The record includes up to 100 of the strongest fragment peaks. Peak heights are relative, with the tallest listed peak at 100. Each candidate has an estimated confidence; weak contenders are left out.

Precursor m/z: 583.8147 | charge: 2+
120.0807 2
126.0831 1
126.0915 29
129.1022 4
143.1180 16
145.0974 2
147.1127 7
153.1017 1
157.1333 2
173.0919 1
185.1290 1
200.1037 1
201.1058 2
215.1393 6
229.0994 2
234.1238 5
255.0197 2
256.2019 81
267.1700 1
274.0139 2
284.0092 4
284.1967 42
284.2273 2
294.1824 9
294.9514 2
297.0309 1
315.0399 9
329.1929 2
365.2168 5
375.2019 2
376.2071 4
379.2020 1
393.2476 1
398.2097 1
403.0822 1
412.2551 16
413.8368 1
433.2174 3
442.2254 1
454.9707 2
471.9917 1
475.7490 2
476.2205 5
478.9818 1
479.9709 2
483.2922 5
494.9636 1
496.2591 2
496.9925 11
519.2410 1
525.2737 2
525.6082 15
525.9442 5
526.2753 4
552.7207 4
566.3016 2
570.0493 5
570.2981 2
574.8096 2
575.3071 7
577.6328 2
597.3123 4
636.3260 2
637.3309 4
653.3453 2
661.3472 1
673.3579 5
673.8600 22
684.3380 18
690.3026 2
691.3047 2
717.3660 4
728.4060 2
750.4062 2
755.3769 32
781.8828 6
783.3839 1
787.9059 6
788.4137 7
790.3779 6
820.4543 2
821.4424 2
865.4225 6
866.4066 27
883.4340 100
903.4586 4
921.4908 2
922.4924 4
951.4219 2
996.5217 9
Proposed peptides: {"(+42.01)-KIQASTMAFK": "tentative", "K(+42.01)IQASTMAFK": "speculative"}
These differ only in where the modification sits.
Protein match: Transgelin-2 (TAGLN2, P37802)
Protein positions: 79-88
Protein's organism: Homo sapiens
Neutral mass: 1165.615 Da
Annotated peaks (first sequence): 120.0807 is immonium F, 129.1022 is y1-H2O, 143.1180 is a1, 147.1127 is y1, 200.1037 is internal QA, 256.2019 is a2, 267.1700 is b2-NH3, 284.1967 is b2, 294.1824 is y2, 365.2168 is y3, 412.2551 is b3, 433.2174 is y8-H2O++, 442.2254 is y8++, 483.2922 is b4, 496.2591 is y4, 574.8096 is prec-H2O++, 575.3071 is prec-NH3++, 597.3123 is y5, 684.3380 is y6, 755.3769 is y7, 865.4225 is y8-H2O, 866.4066 is y8-NH3, 883.4340 is y8, 996.5217 is y9

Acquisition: The analysed material came from Homo sapiens. Digest: trypsin. The fragmentation method was HCD.